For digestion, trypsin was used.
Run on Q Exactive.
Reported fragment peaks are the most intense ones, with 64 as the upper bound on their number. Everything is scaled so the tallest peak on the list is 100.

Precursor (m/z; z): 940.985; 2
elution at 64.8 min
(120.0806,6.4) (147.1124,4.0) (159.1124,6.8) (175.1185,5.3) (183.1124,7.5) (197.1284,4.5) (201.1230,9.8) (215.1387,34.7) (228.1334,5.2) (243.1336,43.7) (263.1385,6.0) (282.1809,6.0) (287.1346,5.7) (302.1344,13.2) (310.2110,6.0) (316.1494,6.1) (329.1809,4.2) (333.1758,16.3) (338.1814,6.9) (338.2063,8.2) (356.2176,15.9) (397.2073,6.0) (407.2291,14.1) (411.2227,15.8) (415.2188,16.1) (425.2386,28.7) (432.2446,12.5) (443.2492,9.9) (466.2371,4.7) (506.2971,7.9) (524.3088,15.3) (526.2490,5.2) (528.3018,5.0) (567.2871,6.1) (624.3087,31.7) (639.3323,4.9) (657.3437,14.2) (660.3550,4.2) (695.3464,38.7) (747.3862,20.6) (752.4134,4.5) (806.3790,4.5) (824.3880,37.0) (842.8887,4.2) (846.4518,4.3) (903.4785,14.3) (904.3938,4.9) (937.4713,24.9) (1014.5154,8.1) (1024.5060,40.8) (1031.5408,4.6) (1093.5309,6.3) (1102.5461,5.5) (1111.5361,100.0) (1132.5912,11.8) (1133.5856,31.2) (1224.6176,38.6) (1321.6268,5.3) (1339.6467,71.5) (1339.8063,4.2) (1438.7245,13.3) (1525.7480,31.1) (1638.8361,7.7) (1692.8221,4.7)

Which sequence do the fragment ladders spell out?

Precursor at m/z 940.985 and 2+, hence neutral mass 1879.955 Da.

Reading from the C-terminal end, the y series starts at water plus a proton (19.018):
y1 175.1185: +156.1007 = R
y2 338.1814: +163.0629 = Y
y3 466.2371: +128.0557 = Q
y4 567.2871: +101.0500 = T
y5 624.3087: +57.0216 = G
y6 695.3464: +71.0377 = A
y7 824.3880: +129.0416 = E
y8 937.4713: +113.0833 = L/I
y9 1024.5060: +87.0347 = S
y10 1111.5361: +87.0301 = S
y11 1224.6176: +113.0815 = L/I
y12 1339.6467: +115.0291 = D
y13 1438.7245: +99.0778 = V
y14 1525.7480: +87.0235 = S
y15 1638.8361: +113.0881 = L/I
From the end of the y ladder to the whole peptide (MH+): 242.13 = possibly E + L/I, or K + N (order not shown)

b series | from N-terminus | start H+ (1.007):
b2 243.1336: +242.1263 = possibly E + L/I, or K + N (order not shown)
b3 356.2176: +113.0840 = L/I
b4 443.2492: +87.0316 = S
b6 657.3437: +214.0945 = possibly D + V (order not shown)

So far the sequence reads [242.1263 Da]LSVDLSSLEAGTQYR, with masses in place of the unread parts. Each L may be isoleucine.

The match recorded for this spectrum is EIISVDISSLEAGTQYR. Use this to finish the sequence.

EI weighs 242.127, for the gap of 242.1263.
The whole peptide comes to 1879.953 Da, against 1879.955 measured.

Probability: 0.99
Marked peaks:
y10	1111.5361
y12	1339.6467
b2	243.1336
y9	1024.5060
y6	695.3464
y11	1224.6176
y7	824.3880
a2	215.1387
y5	624.3087
y14	1525.7480
b4-H2O	425.2386
y8	937.4713
internal ISVD	415.2188
b3	356.2176
b5-H2O	524.3088
b6	657.3437
y13	1438.7245
internal SVD	302.1344
b4	443.2492
internal IS	201.1230
b3-H2O	338.2063
y15	1638.8361
internal IS-H2O	183.1124
y2	338.1814
y10-H2O	1093.5309
internal DIS	316.1494
y4	567.2871
internal GTQ	287.1346
y12-H2O	1321.6268
y1	175.1185
b6-H2O	639.3323
y3	466.2371
y7-H2O	806.3790
b7-H2O	752.4134